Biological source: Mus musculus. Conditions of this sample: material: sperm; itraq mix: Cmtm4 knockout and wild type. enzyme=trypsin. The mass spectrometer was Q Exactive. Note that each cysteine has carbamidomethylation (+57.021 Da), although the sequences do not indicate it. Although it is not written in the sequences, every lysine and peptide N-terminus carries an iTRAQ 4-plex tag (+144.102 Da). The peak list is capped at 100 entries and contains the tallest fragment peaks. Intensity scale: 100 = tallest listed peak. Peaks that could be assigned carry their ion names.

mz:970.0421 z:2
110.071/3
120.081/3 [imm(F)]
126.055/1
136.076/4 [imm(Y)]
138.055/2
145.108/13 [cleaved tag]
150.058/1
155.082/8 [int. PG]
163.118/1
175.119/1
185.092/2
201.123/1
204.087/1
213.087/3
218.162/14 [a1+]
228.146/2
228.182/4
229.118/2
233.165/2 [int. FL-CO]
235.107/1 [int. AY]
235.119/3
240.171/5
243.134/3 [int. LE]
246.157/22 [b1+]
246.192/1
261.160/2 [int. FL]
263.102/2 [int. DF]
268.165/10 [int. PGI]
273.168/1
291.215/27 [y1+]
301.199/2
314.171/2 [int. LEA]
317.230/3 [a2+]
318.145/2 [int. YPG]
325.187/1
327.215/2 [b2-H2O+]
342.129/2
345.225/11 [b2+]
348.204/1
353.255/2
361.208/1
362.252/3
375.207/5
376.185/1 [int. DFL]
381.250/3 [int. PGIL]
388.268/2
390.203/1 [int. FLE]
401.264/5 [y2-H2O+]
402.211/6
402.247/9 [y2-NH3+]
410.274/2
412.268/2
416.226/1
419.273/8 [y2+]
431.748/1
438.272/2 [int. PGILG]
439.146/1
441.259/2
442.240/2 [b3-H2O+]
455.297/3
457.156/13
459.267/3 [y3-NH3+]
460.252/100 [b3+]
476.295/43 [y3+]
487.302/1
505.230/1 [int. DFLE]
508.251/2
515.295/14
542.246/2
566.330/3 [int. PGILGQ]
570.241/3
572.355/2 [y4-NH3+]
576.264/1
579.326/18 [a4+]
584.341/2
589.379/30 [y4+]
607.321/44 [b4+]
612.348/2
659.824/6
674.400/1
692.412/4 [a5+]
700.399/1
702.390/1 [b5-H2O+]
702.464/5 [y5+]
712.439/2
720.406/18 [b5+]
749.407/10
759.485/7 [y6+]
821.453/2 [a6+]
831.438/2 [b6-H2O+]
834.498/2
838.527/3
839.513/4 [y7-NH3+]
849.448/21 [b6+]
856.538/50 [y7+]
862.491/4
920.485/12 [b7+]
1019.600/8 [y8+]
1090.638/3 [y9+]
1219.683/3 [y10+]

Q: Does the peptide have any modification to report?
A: Negative.

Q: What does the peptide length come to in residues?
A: Residues: 15.

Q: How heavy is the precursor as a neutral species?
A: (m/z − 1.00728) × 2 = 1938.070 Da.

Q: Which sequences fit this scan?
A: TVDFLEAYPGILGQK - confident

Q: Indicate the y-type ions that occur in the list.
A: y1, y2, y3, y4, y5, y6, y7, y8, y9 and y10.